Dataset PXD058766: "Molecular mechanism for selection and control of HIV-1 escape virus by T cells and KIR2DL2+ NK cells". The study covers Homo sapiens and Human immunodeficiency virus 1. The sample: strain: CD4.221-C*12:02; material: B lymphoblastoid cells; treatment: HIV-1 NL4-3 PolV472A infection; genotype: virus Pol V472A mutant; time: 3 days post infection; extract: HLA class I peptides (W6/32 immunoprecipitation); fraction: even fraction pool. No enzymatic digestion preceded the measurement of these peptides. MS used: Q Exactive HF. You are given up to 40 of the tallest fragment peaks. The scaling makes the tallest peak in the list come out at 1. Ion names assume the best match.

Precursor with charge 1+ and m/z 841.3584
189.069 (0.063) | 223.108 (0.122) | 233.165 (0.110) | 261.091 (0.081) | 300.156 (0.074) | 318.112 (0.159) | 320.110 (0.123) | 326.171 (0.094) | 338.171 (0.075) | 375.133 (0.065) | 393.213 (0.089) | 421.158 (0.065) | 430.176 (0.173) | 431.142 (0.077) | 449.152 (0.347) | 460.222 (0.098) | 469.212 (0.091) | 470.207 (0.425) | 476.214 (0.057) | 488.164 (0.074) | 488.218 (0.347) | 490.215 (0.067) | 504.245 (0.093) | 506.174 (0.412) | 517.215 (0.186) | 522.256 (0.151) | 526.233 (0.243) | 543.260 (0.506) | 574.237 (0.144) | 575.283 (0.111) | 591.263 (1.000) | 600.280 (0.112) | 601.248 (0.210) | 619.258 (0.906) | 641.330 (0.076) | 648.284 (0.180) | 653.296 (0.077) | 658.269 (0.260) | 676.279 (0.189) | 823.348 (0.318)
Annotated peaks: {"591.26": "a6", "619.26": "b6", "506.17": "b5", "449.15": "b4", "823.35": "parent-H2O", "658.27": "b7-H2O", "601.25": "b6-H2O", "676.28": "b7", "648.28": "a7", "318.11": "int. GME", "522.26": "y5", "320.11": "b3", "223.11": "y2", "504.25": "y5-H2O", "393.21": "y4", "261.09": "int. ME", "653.30": "y6", "431.14": "b4-H2O", "300.16": "int. EGI", "488.16": "b5-H2O", "375.13": "int. GMEG", "421.16": "a4", "189.07": "b2"}
Likeliest peptide: MGMEGIGF
ID confidence: firm
Runners-up: none
PTMs: none
Calculated monoisotopic mass: 840.3510 Da
Mass error: +0.2 ppm
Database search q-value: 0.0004
From protein: Heterogeneous nuclear ribonucleoprotein M (HNRNPM, P52272)
Position in protein: 334-341
Taxon: Homo sapiens
Measured neutral mass: 840.351 Da